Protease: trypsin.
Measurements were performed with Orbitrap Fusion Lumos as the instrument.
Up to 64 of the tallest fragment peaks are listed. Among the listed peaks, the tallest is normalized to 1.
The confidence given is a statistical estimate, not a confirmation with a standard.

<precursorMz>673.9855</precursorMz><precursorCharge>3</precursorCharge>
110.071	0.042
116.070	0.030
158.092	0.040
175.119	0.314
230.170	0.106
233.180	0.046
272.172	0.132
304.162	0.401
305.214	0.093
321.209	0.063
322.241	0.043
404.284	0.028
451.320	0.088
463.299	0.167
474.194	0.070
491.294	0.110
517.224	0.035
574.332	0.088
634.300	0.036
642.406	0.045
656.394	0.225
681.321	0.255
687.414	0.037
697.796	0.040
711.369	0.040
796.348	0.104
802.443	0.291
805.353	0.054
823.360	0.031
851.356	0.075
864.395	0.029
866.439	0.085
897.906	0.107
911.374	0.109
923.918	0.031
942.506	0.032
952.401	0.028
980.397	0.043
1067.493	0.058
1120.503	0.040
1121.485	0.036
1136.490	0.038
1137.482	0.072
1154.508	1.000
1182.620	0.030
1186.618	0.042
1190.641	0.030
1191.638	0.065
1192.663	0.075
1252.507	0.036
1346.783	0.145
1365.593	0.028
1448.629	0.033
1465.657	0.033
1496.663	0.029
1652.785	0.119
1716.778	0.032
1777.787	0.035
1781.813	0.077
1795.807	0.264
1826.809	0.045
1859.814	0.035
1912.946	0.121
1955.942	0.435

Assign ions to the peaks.
y1 +R = 175.12; y2 +E = 304.16; y5 +FTE = 681.32; y6 +D = 796.35; y7 +D = 911.37; y9 +SR = 1154.51; b1 +(+304.21)-W = 491.29; b4 +M(+15.99)ID = 866.44; b11 = 1716.78; y1-NH3 = 158.09; y4-NH3 = 517.22; y9-H2O = 1136.49; y9-NH3 = 1137.48; y10-NH3 = 1252.51; y11-NH3 = 1365.59; y12-CH4SO = 1465.66; b2-CH4SO = 574.33; b3-CH4SO = 687.41; b4-CH4SO = 802.44; b11-CH4SO = 1652.79; a1 = 463.30; int(DSRD) = 474.19; intact tag = 305.21

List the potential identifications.
(+304.21)-WM(+15.99)IDSRDDFTEER
Confidence: almost certain

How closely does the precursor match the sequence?
The theoretical m/z is 673.9849, which gives an error of +0.9 ppm.

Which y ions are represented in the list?
y1, y2, y5, y6, y7 and y9.